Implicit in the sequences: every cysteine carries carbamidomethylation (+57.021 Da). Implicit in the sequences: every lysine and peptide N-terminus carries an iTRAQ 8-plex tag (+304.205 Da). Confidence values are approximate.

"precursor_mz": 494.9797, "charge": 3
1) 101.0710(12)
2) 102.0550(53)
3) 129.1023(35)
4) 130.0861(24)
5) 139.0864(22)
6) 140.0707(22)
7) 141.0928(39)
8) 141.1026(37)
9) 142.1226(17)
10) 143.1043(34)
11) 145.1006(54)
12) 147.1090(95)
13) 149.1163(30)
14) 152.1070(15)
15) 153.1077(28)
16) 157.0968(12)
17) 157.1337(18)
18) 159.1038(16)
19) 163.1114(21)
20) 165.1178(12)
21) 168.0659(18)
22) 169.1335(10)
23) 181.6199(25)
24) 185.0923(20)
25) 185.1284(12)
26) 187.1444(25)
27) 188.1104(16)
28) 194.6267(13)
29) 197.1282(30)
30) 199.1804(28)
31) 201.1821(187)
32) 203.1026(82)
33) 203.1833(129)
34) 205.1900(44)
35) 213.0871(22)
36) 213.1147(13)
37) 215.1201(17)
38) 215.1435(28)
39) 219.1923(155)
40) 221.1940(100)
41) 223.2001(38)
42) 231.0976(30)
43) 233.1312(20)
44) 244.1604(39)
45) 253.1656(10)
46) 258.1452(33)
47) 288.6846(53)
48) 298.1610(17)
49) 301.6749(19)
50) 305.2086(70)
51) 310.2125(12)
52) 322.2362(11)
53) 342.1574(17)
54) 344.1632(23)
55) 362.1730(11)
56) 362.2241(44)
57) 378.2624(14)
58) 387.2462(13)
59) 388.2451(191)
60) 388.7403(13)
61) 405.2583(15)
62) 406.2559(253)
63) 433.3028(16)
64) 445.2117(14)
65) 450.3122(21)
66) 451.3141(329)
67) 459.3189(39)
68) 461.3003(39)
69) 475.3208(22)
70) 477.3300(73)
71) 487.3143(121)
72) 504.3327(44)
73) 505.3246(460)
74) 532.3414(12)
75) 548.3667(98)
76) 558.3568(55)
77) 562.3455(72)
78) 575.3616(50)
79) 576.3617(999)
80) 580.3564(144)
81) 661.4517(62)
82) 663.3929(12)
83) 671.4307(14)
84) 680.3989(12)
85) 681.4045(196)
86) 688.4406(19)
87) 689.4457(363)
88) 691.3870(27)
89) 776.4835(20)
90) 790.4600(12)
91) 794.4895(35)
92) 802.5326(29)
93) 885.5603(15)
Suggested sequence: TVALLTEK, firm, 99%
PTMs: only the fixed ones
Chemical formula: C53[13C]14H119N15[15N]2O19
Precursor mass error: -7.1 ppm
Matched intensity: 62%
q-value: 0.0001
Neutral mass: 1481.917 Da
Order taken from the database: none
Explained peaks:
y1 +K: 451.3141
y2 +E: 580.3564
y3 +T: 681.4045
y4 +L: 794.4895
b1 +T: 406.2559
b2 +V: 505.3246
b3 +A: 576.3617
b4 +L: 689.4457
b5 +L: 802.5326
y1-H2O: 433.3028
y2-H2O: 562.3455
y3-H2O: 663.3929
y4-H2O: 776.4835
y4-H2O++: 388.7403
b2-H2O: 487.3143
b3-H2O: 558.3568
b4-H2O: 671.4307
b6-H2O: 885.5603
a1: 378.2624
a2: 477.3300
a3: 548.3667
a4: 661.4517
AL-CO internal: 157.1337
AL internal: 185.1284
TE-CO internal: 203.1026
TE-H2O internal: 213.0871
TE internal: 231.0976
imm(E): 102.0550
cleaved tag: 305.2086

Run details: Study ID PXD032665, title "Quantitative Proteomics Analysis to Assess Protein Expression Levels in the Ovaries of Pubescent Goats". Source species: Capra hircus. The sample: strain: Anhui white goat; material: ovary; itraq mix: prepubertal and pubertal ovaries. Enzymatic digestion was performed using trypsin. MS used: Q Exactive HF.